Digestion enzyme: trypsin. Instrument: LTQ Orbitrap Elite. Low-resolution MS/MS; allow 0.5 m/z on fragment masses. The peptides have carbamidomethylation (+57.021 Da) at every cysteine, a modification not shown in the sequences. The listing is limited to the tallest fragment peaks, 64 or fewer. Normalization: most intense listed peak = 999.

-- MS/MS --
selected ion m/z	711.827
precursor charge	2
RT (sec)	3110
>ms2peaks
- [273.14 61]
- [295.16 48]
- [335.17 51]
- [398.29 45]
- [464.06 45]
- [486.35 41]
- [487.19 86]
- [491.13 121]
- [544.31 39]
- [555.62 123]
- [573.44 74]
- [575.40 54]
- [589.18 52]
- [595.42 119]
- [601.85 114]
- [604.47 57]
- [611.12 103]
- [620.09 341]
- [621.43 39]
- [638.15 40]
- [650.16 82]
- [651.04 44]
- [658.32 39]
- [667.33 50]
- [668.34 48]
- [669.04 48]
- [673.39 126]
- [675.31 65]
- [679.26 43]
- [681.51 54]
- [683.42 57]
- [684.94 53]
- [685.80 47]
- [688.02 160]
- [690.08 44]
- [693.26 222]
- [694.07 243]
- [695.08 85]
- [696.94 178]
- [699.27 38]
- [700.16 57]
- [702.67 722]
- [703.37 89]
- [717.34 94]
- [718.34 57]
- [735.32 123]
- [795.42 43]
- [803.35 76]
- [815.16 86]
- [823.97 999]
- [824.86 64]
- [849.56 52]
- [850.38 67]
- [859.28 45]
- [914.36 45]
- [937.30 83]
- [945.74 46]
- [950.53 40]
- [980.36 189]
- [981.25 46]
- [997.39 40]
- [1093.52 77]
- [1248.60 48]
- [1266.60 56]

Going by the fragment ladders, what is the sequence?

The neutral mass calculated from the precursor m/z 711.827 and charge 2+ is 1421.639 Da.

The y ions, taken from the C-terminus, build up from water plus a proton (19.018):
y2 335.17: +316.15 = maybe C(+57.02) + R; order not shown
y3 491.13: +155.96 = R
y4 620.09: +128.96 = E
y5 735.32: +115.23 = D
y6 850.38: +115.06 = D
y7 997.39: +147.01 = F
From the final y ion to the full peptide (MH+): 425.26 = a gap of unknown composition

Reading from the N-terminal end, the b series starts at a proton (1.007):
b? 573.44: +572.43 = a gap of unknown composition
b? 803.35: +229.91 = maybe D + D, or E + T, or M + V; order not shown
b? 1248.60: +445.25 = a gap of unknown composition
The last b ion falls 156.04 short of MH+ minus water, which corresponds to R

b 1248.60 plus y 335.17 differs from the neutral mass plus two protons by 160.12 = C(+57.02)

The steps fix (425.26 Da)FDDERCR, where a mass stands for residues that they leave open.

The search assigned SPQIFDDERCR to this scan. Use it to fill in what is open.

The gap of 425.26 is SPQI, calculated 425.227.
The peptide's calculated mass is 1421.636 Da.

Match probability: 99%
Labelled peaks:
* 702.67 = precursor-H2O(2+)
* 620.09 = y4
* 980.36 = y7-NH3
* 735.32 = y5
* 555.62 = y8(2+)
* 491.13 = y3
* 717.34 = y5-H2O
* 1093.52 = y8-NH3
* 803.35 = b7
* 573.44 = b5
* 850.38 = y6
* 335.17 = y2
* 295.16 = b3-H2O
* 1248.60 = b10
* 981.25 = y7-NH3 iso1
* 398.29 = a4
* 914.36 = b8-H2O
* 997.39 = y7